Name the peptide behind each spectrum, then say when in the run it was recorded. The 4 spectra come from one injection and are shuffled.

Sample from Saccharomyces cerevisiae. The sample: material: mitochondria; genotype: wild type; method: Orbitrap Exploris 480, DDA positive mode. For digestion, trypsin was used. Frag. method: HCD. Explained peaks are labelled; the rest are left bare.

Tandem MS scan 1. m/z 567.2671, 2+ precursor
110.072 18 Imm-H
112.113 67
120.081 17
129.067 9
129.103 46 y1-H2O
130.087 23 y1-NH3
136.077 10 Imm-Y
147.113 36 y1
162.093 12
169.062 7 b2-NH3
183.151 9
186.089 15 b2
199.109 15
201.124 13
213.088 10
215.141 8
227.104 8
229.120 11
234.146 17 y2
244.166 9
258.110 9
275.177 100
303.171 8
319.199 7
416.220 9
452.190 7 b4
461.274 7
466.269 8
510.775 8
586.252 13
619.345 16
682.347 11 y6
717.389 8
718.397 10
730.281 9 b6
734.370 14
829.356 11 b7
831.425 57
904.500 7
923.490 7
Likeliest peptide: GQEHYDVASK
Conf.: 99%
tR = 37.8 min

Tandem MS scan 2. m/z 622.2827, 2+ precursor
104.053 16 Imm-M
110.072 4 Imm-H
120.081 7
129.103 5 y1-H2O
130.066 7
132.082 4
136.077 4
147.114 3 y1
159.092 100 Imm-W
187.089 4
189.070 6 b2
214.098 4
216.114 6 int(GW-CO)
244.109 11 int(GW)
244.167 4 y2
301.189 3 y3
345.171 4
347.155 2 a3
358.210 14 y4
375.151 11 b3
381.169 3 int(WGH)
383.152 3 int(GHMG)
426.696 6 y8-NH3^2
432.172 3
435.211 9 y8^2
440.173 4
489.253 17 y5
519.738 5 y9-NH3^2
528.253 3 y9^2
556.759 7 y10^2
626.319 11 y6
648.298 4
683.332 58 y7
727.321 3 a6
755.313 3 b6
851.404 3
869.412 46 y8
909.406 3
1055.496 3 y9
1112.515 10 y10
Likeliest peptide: MGWWGHMGGPK
Conf.: 99%
tR = 52.4 min

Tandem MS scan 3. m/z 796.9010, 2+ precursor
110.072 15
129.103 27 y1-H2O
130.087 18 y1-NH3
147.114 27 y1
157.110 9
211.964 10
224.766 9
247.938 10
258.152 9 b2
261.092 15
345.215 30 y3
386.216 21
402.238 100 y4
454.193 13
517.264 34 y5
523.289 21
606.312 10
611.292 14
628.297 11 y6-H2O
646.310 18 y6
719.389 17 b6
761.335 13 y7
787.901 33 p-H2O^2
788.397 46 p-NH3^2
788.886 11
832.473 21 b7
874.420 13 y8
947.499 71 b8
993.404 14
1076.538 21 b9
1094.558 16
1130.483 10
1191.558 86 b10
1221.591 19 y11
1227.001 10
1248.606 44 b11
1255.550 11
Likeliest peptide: RTNSFILDEN[Deamidated]GPTK
Conf.: 99%
tR = 31.8 min

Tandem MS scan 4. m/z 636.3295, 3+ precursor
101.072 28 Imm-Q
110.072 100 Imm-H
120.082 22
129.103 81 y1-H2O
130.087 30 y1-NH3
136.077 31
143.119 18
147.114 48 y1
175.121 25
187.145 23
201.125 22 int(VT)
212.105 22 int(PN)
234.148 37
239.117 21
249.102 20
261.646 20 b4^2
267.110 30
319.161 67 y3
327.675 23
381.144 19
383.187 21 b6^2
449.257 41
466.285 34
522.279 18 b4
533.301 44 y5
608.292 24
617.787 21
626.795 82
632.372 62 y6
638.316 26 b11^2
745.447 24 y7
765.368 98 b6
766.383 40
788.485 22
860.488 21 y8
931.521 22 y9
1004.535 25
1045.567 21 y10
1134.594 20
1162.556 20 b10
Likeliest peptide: RHLN[Deamidated]DQPNADIVTIGDK
Conf.: 95%
tR = 26.7 min